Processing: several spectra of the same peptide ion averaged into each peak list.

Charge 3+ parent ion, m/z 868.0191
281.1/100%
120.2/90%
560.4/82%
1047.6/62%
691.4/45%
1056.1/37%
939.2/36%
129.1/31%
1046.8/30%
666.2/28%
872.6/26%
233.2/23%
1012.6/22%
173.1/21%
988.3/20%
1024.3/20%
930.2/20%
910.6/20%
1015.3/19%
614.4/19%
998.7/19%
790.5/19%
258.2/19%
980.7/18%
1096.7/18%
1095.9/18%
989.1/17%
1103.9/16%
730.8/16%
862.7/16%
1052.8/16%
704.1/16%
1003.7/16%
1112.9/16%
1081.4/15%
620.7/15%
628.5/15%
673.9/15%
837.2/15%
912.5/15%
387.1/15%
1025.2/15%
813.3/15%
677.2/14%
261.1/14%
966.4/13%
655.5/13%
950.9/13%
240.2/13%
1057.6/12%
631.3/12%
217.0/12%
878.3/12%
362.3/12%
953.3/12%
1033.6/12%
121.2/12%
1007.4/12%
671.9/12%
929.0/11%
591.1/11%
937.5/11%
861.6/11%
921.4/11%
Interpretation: KEEKVEEKEES(ph)DDDM(ox)GFSLFD
Estimated probability: 60%
Runners-up: KEEKVEEKEESDDDM(ox)GFS(ph)LFD [40%]
Positional isomers that this scan does not fully resolve.
Protein match: Large ribosomal subunit protein P2A (RPP2A, P46252) | Residues: 92-112 | Protein's organism: Zea mays
Peak identities, assuming the first:
y2: 281.1
y5: 628.5
y15++: 930.2
b2: 258.2
b3: 387.1
b5: 614.4
b7: 872.6
b16++: 988.3
b2-H2O: 240.2
b14-H3PO4++: 837.2
b15-H3PO4++: 910.6
b16-H3PO4++: 939.2
b17-H3PO4++: 1012.6
b18-H3PO4++: 1056.1
imm. F: 120.2

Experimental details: Sample species: Zea mays. Fragmentation technique: HCD. Fragments were measured at unit resolution, so match them within 0.5 m/z.